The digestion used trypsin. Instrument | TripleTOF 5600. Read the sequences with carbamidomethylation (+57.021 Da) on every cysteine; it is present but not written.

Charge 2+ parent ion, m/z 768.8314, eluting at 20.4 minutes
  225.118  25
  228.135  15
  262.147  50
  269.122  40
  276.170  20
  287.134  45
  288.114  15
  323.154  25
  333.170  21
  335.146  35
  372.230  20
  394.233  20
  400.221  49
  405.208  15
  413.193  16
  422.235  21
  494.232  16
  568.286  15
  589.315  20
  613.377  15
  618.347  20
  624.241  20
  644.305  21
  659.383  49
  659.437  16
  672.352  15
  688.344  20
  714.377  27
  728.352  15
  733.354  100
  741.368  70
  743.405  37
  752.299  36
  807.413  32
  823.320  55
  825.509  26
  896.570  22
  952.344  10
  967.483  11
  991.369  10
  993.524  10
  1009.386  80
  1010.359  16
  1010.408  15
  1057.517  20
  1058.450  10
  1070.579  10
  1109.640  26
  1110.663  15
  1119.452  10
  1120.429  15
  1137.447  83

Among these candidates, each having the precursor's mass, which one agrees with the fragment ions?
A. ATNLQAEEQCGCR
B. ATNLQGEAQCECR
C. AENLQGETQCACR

B, sequence ATNLQGEAQCECR. Matching the b and y ions to the spectrum gives 6 for A, 9 for B and 1 for C.

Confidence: near certain, 99%
Identified fragments: 1137.447 y9 | 1009.386 y8 | 823.320 y6 | 400.221 b4 | 287.134 b3 | 269.122 b3-H2O | 752.299 y5 | 335.146 y2 | 372.230 a4 | 624.241 y4 | 568.286 b6-NH3 | 1120.429 y9-NH3 | 952.344 y7 | 991.369 y8-H2O | 1119.452 y9-H2O